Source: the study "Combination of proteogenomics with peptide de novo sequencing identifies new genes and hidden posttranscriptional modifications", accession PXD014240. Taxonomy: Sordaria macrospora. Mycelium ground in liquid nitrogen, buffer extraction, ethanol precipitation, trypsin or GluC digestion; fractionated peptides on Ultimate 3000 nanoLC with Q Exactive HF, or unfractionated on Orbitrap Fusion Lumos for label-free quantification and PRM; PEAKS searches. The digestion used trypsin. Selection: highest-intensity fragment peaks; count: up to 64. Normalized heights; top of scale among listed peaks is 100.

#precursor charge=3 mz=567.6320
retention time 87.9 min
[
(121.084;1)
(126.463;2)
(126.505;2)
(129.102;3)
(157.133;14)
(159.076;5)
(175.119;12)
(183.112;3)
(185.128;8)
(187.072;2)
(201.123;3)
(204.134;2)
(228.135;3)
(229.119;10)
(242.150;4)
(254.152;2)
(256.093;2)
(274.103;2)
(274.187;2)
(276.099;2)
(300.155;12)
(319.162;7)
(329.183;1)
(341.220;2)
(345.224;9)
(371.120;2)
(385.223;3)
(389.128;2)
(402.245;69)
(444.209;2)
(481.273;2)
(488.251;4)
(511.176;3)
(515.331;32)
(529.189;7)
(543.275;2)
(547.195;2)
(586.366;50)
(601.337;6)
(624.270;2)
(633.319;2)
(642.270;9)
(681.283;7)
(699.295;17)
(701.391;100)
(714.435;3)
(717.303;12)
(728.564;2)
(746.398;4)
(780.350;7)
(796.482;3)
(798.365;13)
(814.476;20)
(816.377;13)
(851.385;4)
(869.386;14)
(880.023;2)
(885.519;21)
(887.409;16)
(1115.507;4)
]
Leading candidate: N(deam)GTDGTLGVAIDAIGAVR
Estimated probability: 99%
Mods: deamidation on N1 | Share of listed intensity explained: 87% | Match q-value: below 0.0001 | Precursor neutral mass: 1699.874 Da | Order taken from the database: N1-T3, G5-T6, L7-G8
Ions assigned: 157.133 -> int AI-CO | 159.076 -> int GT | 175.119 -> y1 | 185.128 -> int AI | 187.072 -> int DA | 201.123 -> int ID-CO | 228.135 -> int GVA | 229.119 -> int ID | 242.150 -> int AIG | 256.093 -> b3-H2O | 274.103 -> b3 | 274.187 -> y2 | 300.155 -> int AID | 329.183 -> int GTLG | 341.220 -> int LGVA | 345.224 -> y3 | 371.120 -> b4-H2O | 385.223 -> y4-NH3 | 389.128 -> b4 | 402.245 -> y4 | 515.331 -> y5 | 529.189 -> b6-H2O | 547.195 -> b6 | 586.366 -> y6 | 642.270 -> b7-H2O | 699.295 -> b8-H2O | 701.391 -> y7 | 717.303 -> b8 | 798.365 -> b9-H2O | 814.476 -> y8 | 816.377 -> b9 | 869.386 -> b10-H2O | 885.519 -> y9 | 887.409 -> b10 | 1115.507 -> b12